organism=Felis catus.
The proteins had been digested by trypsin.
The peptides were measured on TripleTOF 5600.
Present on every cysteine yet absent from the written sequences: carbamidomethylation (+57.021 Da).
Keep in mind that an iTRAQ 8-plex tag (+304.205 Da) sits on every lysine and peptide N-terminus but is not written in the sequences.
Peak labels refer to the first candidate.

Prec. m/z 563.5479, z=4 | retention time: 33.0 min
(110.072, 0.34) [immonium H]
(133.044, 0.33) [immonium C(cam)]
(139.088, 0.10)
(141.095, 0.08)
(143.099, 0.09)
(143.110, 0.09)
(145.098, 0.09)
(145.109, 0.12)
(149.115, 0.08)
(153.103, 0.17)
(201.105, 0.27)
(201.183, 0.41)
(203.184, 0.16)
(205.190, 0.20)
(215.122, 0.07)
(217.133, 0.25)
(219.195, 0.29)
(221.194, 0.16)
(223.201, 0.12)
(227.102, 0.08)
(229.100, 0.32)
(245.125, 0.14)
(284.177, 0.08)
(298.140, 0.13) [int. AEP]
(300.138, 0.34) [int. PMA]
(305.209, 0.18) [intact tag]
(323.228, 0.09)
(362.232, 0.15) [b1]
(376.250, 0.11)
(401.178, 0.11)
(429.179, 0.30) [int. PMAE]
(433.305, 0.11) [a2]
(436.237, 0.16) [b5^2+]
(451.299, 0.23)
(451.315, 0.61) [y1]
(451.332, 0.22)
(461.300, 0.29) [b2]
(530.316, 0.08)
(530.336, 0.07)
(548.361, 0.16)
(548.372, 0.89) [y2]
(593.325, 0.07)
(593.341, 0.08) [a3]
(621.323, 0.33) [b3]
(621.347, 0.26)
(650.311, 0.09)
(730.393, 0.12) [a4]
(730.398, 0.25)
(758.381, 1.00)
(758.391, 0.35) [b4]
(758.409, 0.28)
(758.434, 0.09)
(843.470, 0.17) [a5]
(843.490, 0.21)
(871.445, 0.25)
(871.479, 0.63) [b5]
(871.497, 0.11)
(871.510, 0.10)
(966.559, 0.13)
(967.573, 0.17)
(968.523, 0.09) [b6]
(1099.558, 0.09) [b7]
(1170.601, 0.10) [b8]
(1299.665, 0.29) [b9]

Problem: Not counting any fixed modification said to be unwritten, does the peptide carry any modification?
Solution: None to report.

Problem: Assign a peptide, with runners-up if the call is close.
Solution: GVCHIPMAEPFCPK - confident

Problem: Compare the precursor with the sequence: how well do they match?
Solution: Since the calculated m/z is 563.5466, the error works out to +2.3 ppm.

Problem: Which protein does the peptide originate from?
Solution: S-methyl-5'-thioadenosine phosphorylase (MTAP, A0ABI7Y5T0), residues 134 to 147.

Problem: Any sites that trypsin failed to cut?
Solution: None present.